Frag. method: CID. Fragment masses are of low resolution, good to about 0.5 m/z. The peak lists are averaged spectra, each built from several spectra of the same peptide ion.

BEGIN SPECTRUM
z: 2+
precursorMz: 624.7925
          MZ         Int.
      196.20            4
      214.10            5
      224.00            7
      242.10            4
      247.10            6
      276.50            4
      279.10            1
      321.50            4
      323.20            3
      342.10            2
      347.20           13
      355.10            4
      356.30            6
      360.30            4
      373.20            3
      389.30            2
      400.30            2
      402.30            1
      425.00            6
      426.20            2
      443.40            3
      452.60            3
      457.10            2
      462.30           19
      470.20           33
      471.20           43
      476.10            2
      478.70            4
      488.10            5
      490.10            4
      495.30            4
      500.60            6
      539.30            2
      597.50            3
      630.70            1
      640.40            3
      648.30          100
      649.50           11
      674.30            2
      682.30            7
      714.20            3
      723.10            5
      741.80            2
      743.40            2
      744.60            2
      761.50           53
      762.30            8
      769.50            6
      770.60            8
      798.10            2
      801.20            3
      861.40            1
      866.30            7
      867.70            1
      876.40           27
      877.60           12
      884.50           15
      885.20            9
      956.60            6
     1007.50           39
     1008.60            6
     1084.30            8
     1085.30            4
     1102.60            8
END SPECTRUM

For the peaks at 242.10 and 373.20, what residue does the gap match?
With a residue mass of 131.04, methionine (M) matches the gap of 131.10.

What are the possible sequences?
QIMDLGEDAEK
Est. probability: 99%

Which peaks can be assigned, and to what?
347.20 → y3
462.30 → y4
648.30 → y6
761.50 → y7
876.40 → y8
1007.50 → y9
242.10 → b2
373.20 → b3
743.40 → y7-H2O
356.30 → b3-NH3
470.20 → b4-H2O
471.20 → b4-NH3
640.40 → b6-H2O
769.50 → b7-H2O
884.50 → b8-H2O
877.60 → y8 isotope
1008.60 → y9 isotope

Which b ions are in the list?
b2 and b3.

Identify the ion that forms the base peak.
The ion y6 accounts for m/z 648.30: the last 6 residues (GEDAEK), charge 1+.